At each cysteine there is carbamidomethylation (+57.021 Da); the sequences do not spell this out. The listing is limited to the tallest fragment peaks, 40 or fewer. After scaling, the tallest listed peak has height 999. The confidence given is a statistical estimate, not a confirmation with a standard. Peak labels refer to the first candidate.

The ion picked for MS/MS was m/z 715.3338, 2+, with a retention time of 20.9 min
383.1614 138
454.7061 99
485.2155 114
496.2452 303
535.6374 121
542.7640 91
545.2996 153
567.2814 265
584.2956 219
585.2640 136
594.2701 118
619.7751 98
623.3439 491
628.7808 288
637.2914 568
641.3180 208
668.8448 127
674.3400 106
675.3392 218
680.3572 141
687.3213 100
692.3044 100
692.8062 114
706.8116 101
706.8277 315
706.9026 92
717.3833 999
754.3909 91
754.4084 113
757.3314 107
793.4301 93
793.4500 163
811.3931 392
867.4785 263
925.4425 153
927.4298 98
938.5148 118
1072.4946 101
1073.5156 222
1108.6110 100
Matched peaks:
454.7061	y7-17^2+
545.2996	y4
585.2640	y9-17^2+
619.7751	b11-17^2+
628.7808	y10-17^2+
637.2914	y10^2+
674.3400	y5
706.8277	parent-17^2+
811.3931	y6
925.4425	y7
1072.4946	y8
Best candidate: GVSNFNHEQLER
Confidence: 90%
Close rivals: none found
Measured neutral mass: 1428.653 Da
Specificity: one end was not made by the enzyme
Residues whose order the peaks leave open: G1-V2, S3-N4, Q9-R12

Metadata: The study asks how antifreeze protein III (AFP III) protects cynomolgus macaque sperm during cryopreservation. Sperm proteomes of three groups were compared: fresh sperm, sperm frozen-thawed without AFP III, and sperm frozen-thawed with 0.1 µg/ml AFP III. Sample details: organism: Macaca fascicularis; material: sperm. Proteolysis was carried out with trypsin. The mass spectrometer was timsTOF Pro.